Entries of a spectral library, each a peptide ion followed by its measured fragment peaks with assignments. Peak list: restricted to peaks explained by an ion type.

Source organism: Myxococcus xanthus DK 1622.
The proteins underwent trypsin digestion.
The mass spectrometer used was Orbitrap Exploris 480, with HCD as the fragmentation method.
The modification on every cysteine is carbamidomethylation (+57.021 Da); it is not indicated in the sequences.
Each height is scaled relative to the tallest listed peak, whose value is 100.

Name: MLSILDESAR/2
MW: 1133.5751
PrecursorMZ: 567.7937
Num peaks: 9
314.153 18 b3-H2O
332.163 12 b3
427.238 5 b4-H2O
462.230 13 y4
577.257 26 y5
690.341 52 y6
803.426 20 y7
890.457 100 y8
1003.540 13 y9
How sure: 0.99

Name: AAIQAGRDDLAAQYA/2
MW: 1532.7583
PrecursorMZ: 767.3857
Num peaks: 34
253.119 67 y2
256.166 14 b3
264.133 5 internal-QY-CO
271.140 12 internal-AAQ
292.130 8 internal-QY
313.187 4 internal-AIQ
363.167 29 y3-H2O
364.151 13 y3-NH3
381.178 9 y3
384.226 7 b4
434.203 4 y4-H2O
435.185 4 y4-NH3
449.723 20 b9^2
452.215 4 y4
455.262 5 b5
506.264 37 b10^2
532.774 4 b11-H2O^2
541.784 62 b11^2
577.304 21 b12^2
641.332 10 b13^2
668.391 25 b7
722.859 13 b14^2
898.438 54 b9
1011.521 53 b10
1054.564 10 a11
1079.507 10 y10
1082.559 72 b11
1125.596 13 a12
1150.552 14 y11
1153.596 100 b12
1253.661 11 a13
1261.582 5 y12-NH3
1278.610 6 y12
1281.655 93 b13
How sure: 0.99

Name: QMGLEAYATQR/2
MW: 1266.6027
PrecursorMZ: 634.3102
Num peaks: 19
260.106 10 b2
299.118 5 b3-H2O
300.103 7 b3-NH3
300.156 6 internal-GLE
317.128 8 b3
404.227 12 y3
413.187 13 b4-NH3
475.266 26 y4
541.246 5 b5-H2O
542.231 10 b5-NH3
613.275 8 b6-NH3
625.304 100 precursor-H2O^2
638.327 41 y5
709.363 61 y6
820.404 7 y7-H2O
838.405 58 y7
951.493 10 y8
1008.513 65 y9
1139.567 7 y10
How sure: 0.99